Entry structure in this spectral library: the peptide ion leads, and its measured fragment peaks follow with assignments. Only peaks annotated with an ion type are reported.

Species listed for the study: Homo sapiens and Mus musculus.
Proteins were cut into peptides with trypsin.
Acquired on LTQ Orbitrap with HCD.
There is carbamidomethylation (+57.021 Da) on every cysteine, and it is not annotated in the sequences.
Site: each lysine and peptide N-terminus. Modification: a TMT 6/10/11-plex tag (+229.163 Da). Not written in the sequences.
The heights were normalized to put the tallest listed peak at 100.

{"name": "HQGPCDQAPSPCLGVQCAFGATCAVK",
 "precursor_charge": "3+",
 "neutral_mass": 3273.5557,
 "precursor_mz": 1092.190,
 "moz": [230.10,230.17,258.09,339.23,367.23,371.17,376.28,428.20,462.71,475.34,495.29,526.74,546.38,552.31,562.26,706.41,807.46,878.50,924.42,935.52,1024.48,1052.48,1082.58,1083.59,1095.52,1123.51,1153.62,1154.62,1279.60,1289.59,1290.59,1307.60,1308.60],
 "height": [38,75,78,15,61,25,100,26,29,43,65,33,37,40,32,42,38,16,89,51,17,67,26,26,30,79,16,17,13,14,16,13,16],
 "ann": ["int(PC-CO)","whole tag","int(PC)","a1+","b1+","int(PCL)","y1+","int(PCLG)","b6++","y2+","b2+","b7++","y3+","b3+","b8++","y4+","y5+","y6+","b6+","y7+","a7+","b7+","y8+","y8+ isotope","a8+","b8+","y9+","y9+ isotope","a10+","b10-H2O+","b10-H2O+ isotope","b10+","b10+ isotope"]}
Posterior probability: 0.99

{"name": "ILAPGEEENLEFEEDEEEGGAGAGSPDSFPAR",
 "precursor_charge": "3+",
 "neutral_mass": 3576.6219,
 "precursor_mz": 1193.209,
 "moz": [120.08,169.10,175.12,213.09,230.17,241.08,245.08,249.12,259.09,277.12,284.12,300.12,315.26,326.18,343.21,343.25,356.11,374.12,413.17,456.34,490.28,499.38,527.38,542.21,577.31,656.25,681.45,789.39,810.49,933.44,939.53,1061.50,1068.58,1182.62,1183.62,1246.58,1247.58,1295.70],
 "height": [13,9,30,13,32,24,9,9,15,10,10,9,19,33,39,40,11,8,12,65,10,8,100,9,59,8,9,23,23,18,17,21,13,19,19,14,15,8],
 "ann": ["Imm-F","int(AP)","y1+","int(PD)","whole tag","int(EE-H2O)","int(ED)","int(EF-CO)","int(EE)","int(EF)","int(PGE)","int(SPD)","a1+","y3-NH3+","y3+","b1+","int(EED-H2O)","int(EED)","int(PGEE)","b2+","y4+","a3+","b3+","int(PGEEE)","y5+","int(PGEEEN)","b5+","y7+","b6+","y9+","b7+","y11+","b8+","b9+","b9+ isotope","y14+","y14+ isotope","b10+"]}
Posterior probability: 0.99

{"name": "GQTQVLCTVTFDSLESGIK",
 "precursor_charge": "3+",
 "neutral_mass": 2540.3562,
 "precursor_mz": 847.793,
 "moz": [120.08,133.04,173.13,201.12,221.13,230.17,244.07,249.12,262.09,364.15,376.28,415.25,489.36,516.30,546.38,616.36,633.41,644.36,715.43,743.42,762.46,856.51,875.54,962.57,988.54,1016.54,1077.60,1099.58,1117.59,1216.65,1325.71],
 "height": [12,7,12,9,15,25,6,7,5,6,69,9,17,13,38,9,49,89,17,100,33,59,8,11,8,22,9,15,14,7,5],
 "ann": ["Imm-F","Imm-C(cam)","int(TV-CO)","int(TV)","int(TF-CO)","whole tag","int(CT-H2O)","int(TF)","int(CT)","int(TFD)","y1+","b2+","y2+","b3+","y3+","a4+","y4+","b4+","a5+","b5+","y5+","b6+","y6+","y7+","a7+","b7+","y8+","b8-H2O+","b8+","b9+","y10+"]}
Posterior probability: 0.99

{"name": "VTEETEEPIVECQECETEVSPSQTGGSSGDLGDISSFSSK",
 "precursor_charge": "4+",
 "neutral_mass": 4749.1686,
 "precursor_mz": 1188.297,
 "moz": [183.15,185.09,211.14,230.17,258.11,272.07,289.10,290.08,295.14,313.15,329.24,376.28,400.13,418.14,463.31,550.34,559.33,688.37,697.41,771.41,784.44,789.42,871.47,890.46,900.45,918.46,984.55,1019.51,1047.50,1099.58,1144.55,1156.60,1257.64,1269.69,1356.70,1485.75],
 "height": [12,9,8,29,7,15,12,13,7,7,11,21,8,14,26,40,17,28,21,7,28,18,54,9,8,49,17,14,100,8,22,25,31,11,18,11],
 "ann": ["int(PI-CO)","int(SP)","int(PI)","whole tag","int(QE)","int(EC-H2O)","int(CQ)","int(EC)","int(PSQ-H2O)","int(PSQ)","b1+","y1+","int(ECQ-H2O)","int(ECQ)","y2+","y3+","b3+","b4+","y4+","b5-H2O+","y5+","b5+","y6+","a6+","b6-H2O+","b6+","y7+","a7+","b7+","y8+","b8+","y9+","b9+","y10+","b10+","b11+"]}
Posterior probability: 0.99

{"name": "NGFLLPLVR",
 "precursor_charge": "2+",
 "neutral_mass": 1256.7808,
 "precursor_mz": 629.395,
 "moz": [120.08,158.09,175.12,183.15,211.14,230.17,257.16,310.21,316.22,344.21,401.23,467.30,484.32,520.31,548.30,597.41,620.88,633.39,661.39,710.49,746.48,774.47,914.58,984.61],
 "height": [21,10,70,14,23,100,13,8,7,16,13,25,20,14,49,10,13,13,84,10,10,85,20,15],
 "ann": ["Imm-F","y1-NH3+","y1+","int(LP-CO)","int(LP)","whole tag","y2-NH3+","int(PLV)","a1+","b1+","b2+","y4-NH3+","y4+","a3+","b3+","y5+","prec-NH3++","a4+","b4+","y6+","a5+","b5+","y8+","b7+"]}
Posterior probability: 0.99

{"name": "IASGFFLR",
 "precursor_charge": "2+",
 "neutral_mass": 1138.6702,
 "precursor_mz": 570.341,
 "moz": [120.08,158.09,175.12,230.17,271.18,315.26,343.25,414.29,418.24,473.33,501.32,558.34,677.42,705.41,726.39,797.43,824.48,852.48],
 "height": [54,13,63,100,14,21,27,18,8,20,9,44,32,69,10,39,19,37],
 "ann": ["Imm-F","y1-NH3+","y1+","whole tag","y2-NH3+","a1+","b1+","b2+","y3-NH3+","a3+","b3+","b4+","a5+","b5+","y6+","y7+","a6+","b6+"]}
Posterior probability: 0.99